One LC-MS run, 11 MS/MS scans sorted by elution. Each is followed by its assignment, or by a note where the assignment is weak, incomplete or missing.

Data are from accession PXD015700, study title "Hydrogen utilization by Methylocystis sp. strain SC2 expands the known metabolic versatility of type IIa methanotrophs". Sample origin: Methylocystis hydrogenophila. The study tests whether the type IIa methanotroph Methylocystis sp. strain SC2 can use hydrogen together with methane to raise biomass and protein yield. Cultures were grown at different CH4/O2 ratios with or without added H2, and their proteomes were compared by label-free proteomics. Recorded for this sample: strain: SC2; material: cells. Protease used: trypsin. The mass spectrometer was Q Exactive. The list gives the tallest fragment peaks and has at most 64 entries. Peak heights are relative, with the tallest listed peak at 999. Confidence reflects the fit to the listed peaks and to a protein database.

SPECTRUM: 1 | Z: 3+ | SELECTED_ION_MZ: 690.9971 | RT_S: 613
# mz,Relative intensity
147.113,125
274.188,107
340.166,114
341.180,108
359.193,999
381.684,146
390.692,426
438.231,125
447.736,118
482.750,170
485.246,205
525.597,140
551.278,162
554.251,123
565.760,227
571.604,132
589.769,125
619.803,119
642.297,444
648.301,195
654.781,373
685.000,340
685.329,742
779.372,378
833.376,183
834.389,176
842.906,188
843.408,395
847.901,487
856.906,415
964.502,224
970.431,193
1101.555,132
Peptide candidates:
#1 RAAADGHTIAHHSYSHPDK - secure
Error: -4.1 ppm
Matched peaks: 359.193: y3; 685.329: precursor-NH3^3+; 847.901: b16-H2O^2+; 390.692: b8^2+; 856.906: b16^2+; 779.372: b15-H2O^2+; 685.000: precursor-H2O^3+; 964.502: b10; 485.246: b5; 970.431: y8; 833.376: y7; 482.750: b10^2+; 551.278: b11^2+; 381.684: b8-H2O^2+; 1101.555: b11; 147.113: y1; 589.769: y10^2+; 438.231: b9-H2O^2+; 554.251: y9^2+; 619.803: b12^2+; 340.166: b7^2+; 341.180: y3-H2O

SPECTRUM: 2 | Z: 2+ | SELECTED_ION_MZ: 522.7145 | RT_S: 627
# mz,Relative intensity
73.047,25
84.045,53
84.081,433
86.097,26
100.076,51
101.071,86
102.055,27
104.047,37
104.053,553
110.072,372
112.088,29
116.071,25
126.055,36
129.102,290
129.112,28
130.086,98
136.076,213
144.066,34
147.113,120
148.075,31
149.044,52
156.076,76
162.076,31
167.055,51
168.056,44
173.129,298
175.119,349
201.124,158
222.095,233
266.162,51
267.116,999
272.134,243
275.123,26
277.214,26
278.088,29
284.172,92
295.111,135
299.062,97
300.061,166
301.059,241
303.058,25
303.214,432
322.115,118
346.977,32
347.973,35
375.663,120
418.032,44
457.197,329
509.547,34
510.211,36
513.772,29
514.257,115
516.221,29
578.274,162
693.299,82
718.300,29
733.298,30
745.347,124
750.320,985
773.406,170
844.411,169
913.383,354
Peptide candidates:
#1 MYGDC(cam)DKR - secure
Error: -1.9 ppm
Matched peaks: 267.116: a2; 750.320: y6; 104.053: immonium M; 84.081: immonium K-NH3; 303.214: y2; 913.383: y7; 175.119: y1; 457.197: y7^2+; 136.076: immonium Y; 578.274: y4; 295.111: b2; 375.663: y6^2+; 693.299: y5; 733.298: y6-NH3; 112.088: immonium R-NH3

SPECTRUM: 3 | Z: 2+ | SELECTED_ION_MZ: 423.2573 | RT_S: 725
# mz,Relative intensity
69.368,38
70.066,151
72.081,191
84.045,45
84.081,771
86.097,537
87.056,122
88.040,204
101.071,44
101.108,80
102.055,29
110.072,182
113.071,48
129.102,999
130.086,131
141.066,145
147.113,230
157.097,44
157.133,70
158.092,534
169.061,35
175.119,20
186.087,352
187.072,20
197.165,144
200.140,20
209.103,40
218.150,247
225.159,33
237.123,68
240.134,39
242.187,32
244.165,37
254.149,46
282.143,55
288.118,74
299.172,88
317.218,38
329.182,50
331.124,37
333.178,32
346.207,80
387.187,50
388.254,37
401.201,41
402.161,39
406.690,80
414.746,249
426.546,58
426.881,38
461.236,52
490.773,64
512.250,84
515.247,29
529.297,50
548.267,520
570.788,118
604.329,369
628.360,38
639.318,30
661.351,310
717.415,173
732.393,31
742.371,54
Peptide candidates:
#1 KISEAVAK - secure
Error: -2.1 ppm
Matched peaks: 129.102: y1-H2O; 84.081: immonium K-NH3; 86.097: immonium L/I; 604.329: y6; 414.746: precursor-NH3^2+; 218.150: y2; 147.113: y1; 72.081: immonium V; 717.415: y7; 130.086: y1-NH3; 101.108: a1; 288.118: internal SEA; 529.297: b5; 387.187: internal SEAV; 84.045: immonium E-H2O; 401.201: internal ISEA; 317.218: y3; 628.360: b6; 388.254: y4; 225.159: b2-NH3; 242.187: b2; 102.055: immonium E; 200.140: y2-H2O
Another precursor seems to contribute: NAISDQAK (2+, m/z 423.72): 186.087: b2; 299.172: b3; 346.207: y3; 461.236: y4; 548.267: y5; 661.351: y6; 732.393: y7

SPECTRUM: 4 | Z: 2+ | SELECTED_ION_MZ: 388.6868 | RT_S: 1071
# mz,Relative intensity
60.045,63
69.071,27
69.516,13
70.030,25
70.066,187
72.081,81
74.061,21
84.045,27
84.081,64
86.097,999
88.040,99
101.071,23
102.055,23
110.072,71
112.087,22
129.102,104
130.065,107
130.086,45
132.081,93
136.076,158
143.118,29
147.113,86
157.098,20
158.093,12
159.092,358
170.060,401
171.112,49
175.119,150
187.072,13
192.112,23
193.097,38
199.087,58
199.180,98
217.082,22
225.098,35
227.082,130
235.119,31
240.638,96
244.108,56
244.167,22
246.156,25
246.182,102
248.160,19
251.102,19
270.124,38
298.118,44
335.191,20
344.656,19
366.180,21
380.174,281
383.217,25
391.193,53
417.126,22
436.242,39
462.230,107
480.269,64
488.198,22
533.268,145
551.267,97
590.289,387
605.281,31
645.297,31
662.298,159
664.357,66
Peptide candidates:
#1 WGAASER - secure
Error: -2.9 ppm
Matched peaks: 590.289: y6; 159.092: immonium W; 380.174: precursor-NH3^2+; 175.119: y1; 533.268: y5; 462.230: y4; 60.045: immonium S; 244.108: b2; 391.193: y3; 84.045: immonium E-H2O; 102.055: immonium E; 112.087: immonium R-NH3; 158.093: y1-NH3

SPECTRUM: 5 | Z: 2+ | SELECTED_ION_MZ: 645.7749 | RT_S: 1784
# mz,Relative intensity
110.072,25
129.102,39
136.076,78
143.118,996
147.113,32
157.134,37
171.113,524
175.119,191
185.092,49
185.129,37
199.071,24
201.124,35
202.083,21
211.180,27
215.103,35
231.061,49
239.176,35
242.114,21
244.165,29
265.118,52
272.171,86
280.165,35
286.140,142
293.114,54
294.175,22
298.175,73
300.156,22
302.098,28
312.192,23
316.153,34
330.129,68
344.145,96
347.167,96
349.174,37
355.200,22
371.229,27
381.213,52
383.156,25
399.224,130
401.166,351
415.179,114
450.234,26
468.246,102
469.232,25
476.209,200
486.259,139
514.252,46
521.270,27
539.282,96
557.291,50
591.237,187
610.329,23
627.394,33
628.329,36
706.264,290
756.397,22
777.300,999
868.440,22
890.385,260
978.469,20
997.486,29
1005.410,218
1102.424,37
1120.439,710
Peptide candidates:
#1 AVDDIADDEGDR - secure
Error: -1.5 ppm
Matched peaks: 777.300: y7; 143.118: a2; 1120.439: y10; 171.113: b2; 401.166: b4; 706.264: y6; 890.385: y8; 1005.410: y9; 476.209: y4; 175.119: y1; 591.237: y5; 286.140: b3; 486.259: a5; 415.179: internal DDIA; 344.145: internal DDI; 347.167: y3; 330.129: internal VDD; 231.061: internal DD; 514.252: b5; 185.129: internal IA; 157.134: internal IA-CO; 1102.424: y10-H2O; 215.103: internal VD; 302.098: internal ADD; 383.156: b4-H2O; 300.156: internal DIA

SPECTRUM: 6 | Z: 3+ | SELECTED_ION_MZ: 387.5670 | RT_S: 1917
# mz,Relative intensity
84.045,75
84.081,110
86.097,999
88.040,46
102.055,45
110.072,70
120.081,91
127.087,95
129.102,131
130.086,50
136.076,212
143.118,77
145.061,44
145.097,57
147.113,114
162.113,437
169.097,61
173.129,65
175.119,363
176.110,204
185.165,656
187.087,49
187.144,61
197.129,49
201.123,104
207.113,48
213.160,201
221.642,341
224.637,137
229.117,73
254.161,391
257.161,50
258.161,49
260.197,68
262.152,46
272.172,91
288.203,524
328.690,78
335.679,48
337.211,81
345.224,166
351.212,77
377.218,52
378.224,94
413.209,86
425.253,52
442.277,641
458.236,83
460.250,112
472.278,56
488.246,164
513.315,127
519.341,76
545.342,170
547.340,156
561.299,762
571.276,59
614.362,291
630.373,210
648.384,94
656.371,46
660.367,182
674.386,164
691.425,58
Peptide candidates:
#1 RPPPVATPAVR - favoured
#2 RPPPVTAPAVR - outside chance
Matched peaks for the leading candidate: 442.277: y4; 254.161: b2; 175.119: y1; 221.642: y4^2+; 614.362: y6; 176.110: b3^2+; 345.224: y3; 547.340: b5; 224.637: b4^2+; 351.212: b3; 519.341: a5; 425.253: y4-NH3; 257.161: y2-NH3

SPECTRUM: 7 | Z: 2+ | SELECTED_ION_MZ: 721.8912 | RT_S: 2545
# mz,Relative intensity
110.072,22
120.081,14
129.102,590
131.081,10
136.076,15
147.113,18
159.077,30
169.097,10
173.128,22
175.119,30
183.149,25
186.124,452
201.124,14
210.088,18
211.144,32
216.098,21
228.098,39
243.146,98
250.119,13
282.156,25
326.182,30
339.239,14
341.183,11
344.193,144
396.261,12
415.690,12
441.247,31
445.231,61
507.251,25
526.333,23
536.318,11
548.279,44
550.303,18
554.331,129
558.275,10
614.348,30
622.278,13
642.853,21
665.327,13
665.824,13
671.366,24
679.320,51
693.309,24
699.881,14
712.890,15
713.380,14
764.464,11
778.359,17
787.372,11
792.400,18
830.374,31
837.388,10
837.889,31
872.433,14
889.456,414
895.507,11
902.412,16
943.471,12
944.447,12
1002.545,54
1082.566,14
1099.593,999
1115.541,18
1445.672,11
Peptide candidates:
#1 TGGKPLPLMGGGTTR - secure
Error: -2.3 ppm
Matched peaks: 1099.593: y11; 186.124: internal GK; 889.456: y9; 344.193: b4; 554.331: b6; 243.146: internal GGK; 445.231: y9^2+; 1002.545: y10; 679.320: y7; 548.279: y6; 211.144: internal PL; 441.247: b5; 175.119: y1; 614.348: y12^2+; 159.077: b2; 326.182: b4-H2O; 183.149: internal PL-CO; 671.366: y14^2+; 526.333: a6; 216.098: b3; 642.853: y13^2+; 550.303: y11^2+; 792.400: y8; 712.890: precursor-H2O^2+; 713.380: precursor-NH3^2+; 339.239: internal KPL; 1082.566: y11-NH3; 872.433: y9-NH3; 396.261: internal GKPL; 536.318: b6-H2O; 895.507: b9; 764.464: b8; 131.081: a2

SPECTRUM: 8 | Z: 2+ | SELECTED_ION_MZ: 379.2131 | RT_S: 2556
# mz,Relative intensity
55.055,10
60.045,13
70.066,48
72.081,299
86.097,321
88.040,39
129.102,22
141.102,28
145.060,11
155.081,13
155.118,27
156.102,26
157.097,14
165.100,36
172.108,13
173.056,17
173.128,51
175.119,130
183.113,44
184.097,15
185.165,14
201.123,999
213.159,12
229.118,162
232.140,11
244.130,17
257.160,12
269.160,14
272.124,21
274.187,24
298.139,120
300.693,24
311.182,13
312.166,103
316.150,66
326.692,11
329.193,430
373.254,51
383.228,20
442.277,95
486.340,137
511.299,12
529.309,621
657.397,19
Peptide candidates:
#1 DLSIPGR - secure
Error: -1.8 ppm
Matched peaks: 201.123: a2; 529.309: y5; 329.193: y3; 86.097: immonium L/I; 229.118: b2; 175.119: y1; 298.139: b3-H2O; 312.166: y3-NH3; 442.277: y4; 316.150: b3; 70.066: immonium P; 88.040: a1; 155.081: internal PG; 311.182: y3-H2O; 60.045: immonium S; 511.299: y5-H2O; 232.140: y2

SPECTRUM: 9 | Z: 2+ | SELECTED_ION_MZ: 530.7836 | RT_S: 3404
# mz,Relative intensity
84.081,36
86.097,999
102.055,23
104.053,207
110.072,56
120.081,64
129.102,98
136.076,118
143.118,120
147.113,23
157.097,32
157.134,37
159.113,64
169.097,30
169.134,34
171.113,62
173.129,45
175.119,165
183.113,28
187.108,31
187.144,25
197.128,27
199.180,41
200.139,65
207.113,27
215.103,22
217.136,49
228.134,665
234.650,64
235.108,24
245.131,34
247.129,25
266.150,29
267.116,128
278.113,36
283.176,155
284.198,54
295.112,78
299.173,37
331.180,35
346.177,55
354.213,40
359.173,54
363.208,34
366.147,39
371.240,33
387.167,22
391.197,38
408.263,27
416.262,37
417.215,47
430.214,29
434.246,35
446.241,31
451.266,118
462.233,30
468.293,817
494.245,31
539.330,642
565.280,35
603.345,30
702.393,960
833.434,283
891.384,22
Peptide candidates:
#1 GGLMYAPPVR - secure
Error: -0.8 ppm
Matched peaks: 86.097: immonium L/I; 702.393: y6; 468.293: y4; 228.134: b3; 539.330: y5; 833.434: y7; 104.053: immonium M; 175.119: y1; 267.116: internal MY-CO; 143.118: internal GL-CO; 136.076: immonium Y; 451.266: y4-NH3; 295.112: internal MY; 200.139: a3; 171.113: internal GL; 359.173: b4; 217.136: internal LM-CO; 354.213: y3-NH3; 366.147: internal MYA; 331.180: a4; 169.134: internal PV-CO; 245.131: internal LM; 371.240: y3; 169.097: internal AP; 266.150: internal APP; 197.128: internal PV; 207.113: internal YA-CO; 235.108: internal YA

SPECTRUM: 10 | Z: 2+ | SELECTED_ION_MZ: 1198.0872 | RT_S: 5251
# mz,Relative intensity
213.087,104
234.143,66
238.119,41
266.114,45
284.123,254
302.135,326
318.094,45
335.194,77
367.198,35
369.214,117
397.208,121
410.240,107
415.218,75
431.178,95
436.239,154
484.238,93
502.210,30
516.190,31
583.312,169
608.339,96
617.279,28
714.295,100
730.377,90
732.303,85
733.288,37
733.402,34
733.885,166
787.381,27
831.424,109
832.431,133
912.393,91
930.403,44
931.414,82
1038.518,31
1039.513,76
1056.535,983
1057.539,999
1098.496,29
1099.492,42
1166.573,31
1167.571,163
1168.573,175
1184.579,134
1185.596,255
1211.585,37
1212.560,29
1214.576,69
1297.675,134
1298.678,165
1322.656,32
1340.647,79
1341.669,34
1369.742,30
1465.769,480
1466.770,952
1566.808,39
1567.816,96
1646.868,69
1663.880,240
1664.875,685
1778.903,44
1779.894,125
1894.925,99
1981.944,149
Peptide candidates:
#1 ETALSDDPTPALQPQTFFTTSK - secure
Error: +0.3 ppm
Matched peaks: 1057.539: y9 isotope; 1056.535: y9; 1465.769: y13; 302.135: b3; 284.123: b3-H2O; 1663.880: y15; 1168.573: y10-NH3 isotope; 583.312: y5; 1298.678: y11 isotope; 1167.571: y10-NH3; 436.239: y4; 1184.579: y10; 1297.675: y11; 832.431: y15^2+; 397.208: b4-H2O; 831.424: y7; 410.240: internal PALQ; 213.087: b2-H2O; 714.295: b7-H2O; 608.339: internal PTPALQ; 431.178: internal LSDD; 484.238: b5-H2O; 912.393: b9-H2O; 730.377: y6; 732.303: b7; 335.194: y3; 1039.513: y9-NH3; 415.218: b4; 1646.868: y15-NH3; 234.143: y2; 318.094: internal SDD; 930.403: b9; 1778.903: y16; 1566.808: y14; 1211.585: b12; 367.198: internal PTPA; 1166.573: y10-H2O; 1038.518: y9-H2O; 1098.496: b11; 617.279: b6

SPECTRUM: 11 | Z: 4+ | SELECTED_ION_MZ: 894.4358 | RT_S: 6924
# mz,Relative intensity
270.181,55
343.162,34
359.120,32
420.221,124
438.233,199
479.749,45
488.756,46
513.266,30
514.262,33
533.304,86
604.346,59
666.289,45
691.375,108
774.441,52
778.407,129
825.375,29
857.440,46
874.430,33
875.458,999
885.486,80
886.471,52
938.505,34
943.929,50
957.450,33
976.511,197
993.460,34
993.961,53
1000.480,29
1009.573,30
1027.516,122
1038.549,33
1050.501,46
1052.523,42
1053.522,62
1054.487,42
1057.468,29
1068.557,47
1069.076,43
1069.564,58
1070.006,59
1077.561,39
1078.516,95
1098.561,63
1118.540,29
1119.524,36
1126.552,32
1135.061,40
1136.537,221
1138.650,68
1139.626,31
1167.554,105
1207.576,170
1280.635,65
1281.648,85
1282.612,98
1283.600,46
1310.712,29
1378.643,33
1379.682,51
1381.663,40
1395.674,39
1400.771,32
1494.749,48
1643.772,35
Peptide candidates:
#1 GIVNEDFVDLTQETTHNLELVAC(cam)TPSSALGSTR - probable
Error: -3.2 ppm
Matched peaks: 875.458: y9; 1136.537: y11; 438.233: y9^2+; 976.511: y10; 1207.576: y12; 778.407: y8; 420.221: y4; 691.375: y7; 1078.516: b19^2+; 533.304: y5; 604.346: y6; 1070.006: b19-NH3^2+; 270.181: b3; 488.756: y10^2+; 479.749: y10-H2O^2+; 1135.061: b20^2+; 343.162: internal VNE; 874.430: b8; 957.450: b17^2+; 359.120: internal NED; 513.266: b5